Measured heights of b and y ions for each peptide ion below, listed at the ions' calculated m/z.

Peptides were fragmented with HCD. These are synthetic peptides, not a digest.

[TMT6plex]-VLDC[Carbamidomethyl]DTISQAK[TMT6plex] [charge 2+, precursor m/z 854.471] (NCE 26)
329.239 <649> [b1]
376.276 <400> [y1]
442.323 <320> [b2]
447.313 <290> [y2]
557.350 <999> [b3]
575.371 <120> [y3]
662.403 <529> [y4]
717.380 <110> [b4]
775.488 <100> [y5]
832.407 <719> [b5]
876.535 <480> [y6]
991.562 <120> [y7]
1046.539 <280> [b7]
1151.593 <549> [y8]
1261.630 <110> [b9]
1266.620 <250> [y9]
1332.667 <110> [b10]
1379.704 <370> [y10]

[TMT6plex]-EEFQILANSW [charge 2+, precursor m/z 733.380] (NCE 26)
205.097 <150> [y1]
292.129 <340> [y2]
359.213 <20> [b1]
406.172 <90> [y3]
477.209 <50> [y4]
488.255 <50> [b2]
590.293 <60> [y5]
635.324 <100> [b3]
703.377 <10> [y6]
763.382 <599> [b4]
876.466 <999> [b5]
989.551 <779> [b6]
1060.588 <669> [b7]
1174.631 <280> [b8]
1261.663 <70> [b9]

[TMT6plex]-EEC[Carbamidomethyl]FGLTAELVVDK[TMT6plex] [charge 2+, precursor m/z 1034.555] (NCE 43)
359.213 <500> [b1]
376.276 <999> [y1]
488.255 <400> [b2]
491.303 <220> [y2]
590.371 <170> [y3]
648.286 <320> [b3]
689.440 <80> [y4]
795.354 <160> [b4]
802.524 <50> [y5]
852.376 <360> [b5]
931.566 <20> [y6]
965.460 <130> [b6]
1002.603 <20> [y7]
1066.508 <90> [b7]
1103.651 <20> [y8]
1137.545 <40> [b8]
1266.587 <90> [b9]
1379.671 <20> [b10]

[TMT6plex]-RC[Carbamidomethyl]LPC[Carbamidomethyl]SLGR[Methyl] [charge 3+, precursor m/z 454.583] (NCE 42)
189.135 <999> [y1]
193.639 <599> [b1²⁺]
246.156 <370> [y2]
273.655 <529> [b2²⁺]
330.197 <170> [b3²⁺]
352.181 <120> [y6²⁺]
359.240 <290> [y3]
378.723 <100> [b4²⁺]
386.271 <480> [b1]
446.272 <909> [y4]
458.738 <190> [b5²⁺]
546.302 <70> [b2]
558.796 <50> [b7²⁺]
587.307 <20> [b8²⁺]
606.303 <829> [y5]
659.386 <60> [b3]
703.356 <839> [y6]
816.440 <80> [y7]
976.470 <120> [y8]
1003.501 <30> [b6]

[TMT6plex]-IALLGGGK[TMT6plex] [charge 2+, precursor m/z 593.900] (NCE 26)
343.254 <589> [b1]
376.276 <50> [y1]
414.291 <440> [b2]
433.297 <80> [y2]
490.319 <190> [y3]
527.375 <619> [b3]
547.340 <999> [y4]
640.460 <699> [b4]
660.424 <589> [y5]
697.481 <190> [b5]
754.502 <70> [b6]
773.508 <310> [y6]
811.524 <30> [b7]
844.545 <649> [y7]

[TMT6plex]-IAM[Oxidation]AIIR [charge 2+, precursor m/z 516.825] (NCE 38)
175.119 <999> [y1]
288.203 <40> [y2]
343.254 <280> [b1]
401.287 <50> [y3]
414.291 <150> [b2]
472.324 <160> [y4]
561.327 <110> [b3]
632.364 <320> [b4]
690.397 <50> [y6]
745.448 <150> [b5]
858.532 <40> [b6]

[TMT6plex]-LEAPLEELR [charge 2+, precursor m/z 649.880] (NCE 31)
175.119 <360> [y1]
288.203 <999> [y2]
343.254 <260> [b1]
417.246 <200> [y3]
472.297 <340> [b2]
543.334 <390> [b3]
640.387 <50> [b4]
753.471 <200> [b5]
756.425 <200> [y6]
827.462 <290> [y7]
882.513 <340> [b6]
956.505 <290> [y8]
1011.556 <789> [b7]
1124.640 <160> [b8]

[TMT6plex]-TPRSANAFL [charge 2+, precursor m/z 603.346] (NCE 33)
132.102 <80> [y1]
279.170 <330> [y2]
331.218 <320> [b1]
336.206 <80> [b4²⁺]
350.207 <20> [y3]
371.724 <50> [b5²⁺]
428.746 <170> [b6²⁺]
464.264 <440> [b7²⁺]
537.798 <999> [b8²⁺]
584.372 <20> [b3]
778.421 <10> [y7]
856.484 <40> [b6]
875.473 <210> [y8]
927.521 <80> [b7]

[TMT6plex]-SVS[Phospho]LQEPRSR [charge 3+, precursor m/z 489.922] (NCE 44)
175.119 <340> [y1]
209.630 <20> [y3²⁺]
258.156 <999> [y4²⁺]
262.151 <160> [y2]
317.202 <280> [b1]
322.677 <20> [y5²⁺]
386.707 <20> [y6²⁺]
416.271 <300> [b2]
443.249 <70> [y7²⁺]
515.305 <150> [y4]
644.347 <30> [y5]
772.406 <20> [y6]

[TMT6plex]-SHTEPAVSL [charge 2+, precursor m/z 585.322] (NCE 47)
110.071 <120> [immonium H]
132.102 <240> [y1]
219.134 <330> [y2]
317.202 <470> [b1]
318.202 <40> [y3]
342.679 <350> [b4²⁺]
391.206 <400> [b5²⁺]
426.724 <40> [b6²⁺]
454.261 <999> [b2]
555.309 <330> [b3]
684.351 <659> [b4]
781.404 <100> [b5]
852.441 <60> [b6]
853.441 <20> [y8]

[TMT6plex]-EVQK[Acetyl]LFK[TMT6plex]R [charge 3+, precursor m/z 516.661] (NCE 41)
175.119 <999> [y1]
266.692 <60> [y2²⁺]
340.226 <60> [y3²⁺]
359.213 <869> [b1]
378.726 <330> [b4²⁺]
396.768 <80> [y4²⁺]
458.281 <649> [b2]
481.821 <140> [y5²⁺]
532.377 <70> [y2]
545.850 <230> [y6²⁺]
586.340 <949> [b3]
595.385 <679> [y7²⁺]
679.445 <100> [y3]
756.445 <679> [b4]
792.529 <130> [y4]
869.529 <260> [b5]
962.635 <100> [y5]
1016.598 <110> [b6]
1090.693 <70> [y6]
1189.762 <40> [y7]